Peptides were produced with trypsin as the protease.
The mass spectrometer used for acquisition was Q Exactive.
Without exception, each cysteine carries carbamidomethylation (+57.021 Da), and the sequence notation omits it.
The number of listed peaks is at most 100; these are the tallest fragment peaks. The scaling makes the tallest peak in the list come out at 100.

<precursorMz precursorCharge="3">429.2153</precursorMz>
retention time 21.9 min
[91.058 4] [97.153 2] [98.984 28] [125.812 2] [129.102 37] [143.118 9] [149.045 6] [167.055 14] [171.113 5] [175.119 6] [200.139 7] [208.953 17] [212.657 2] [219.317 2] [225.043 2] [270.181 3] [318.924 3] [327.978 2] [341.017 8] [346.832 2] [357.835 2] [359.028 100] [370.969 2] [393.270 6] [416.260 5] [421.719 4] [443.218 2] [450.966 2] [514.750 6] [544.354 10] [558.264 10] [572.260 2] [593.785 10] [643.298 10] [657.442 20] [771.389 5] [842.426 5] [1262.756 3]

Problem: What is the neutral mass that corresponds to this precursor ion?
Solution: 1284.624 Da, the result of (m/z minus 1.00728) times 3.

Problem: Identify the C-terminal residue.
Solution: R (arginine).

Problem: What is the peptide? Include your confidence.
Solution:
#1 VASGEAKAEHMR: 0.99

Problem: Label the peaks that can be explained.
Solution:
mz,ion
143.118,a2
171.113,b2
175.119,y1
421.719,y7²⁺
443.218,y3
514.750,y9²⁺
558.264,y10²⁺
572.260,y4
593.785,y11²⁺
643.298,y5
771.389,y6
842.426,y7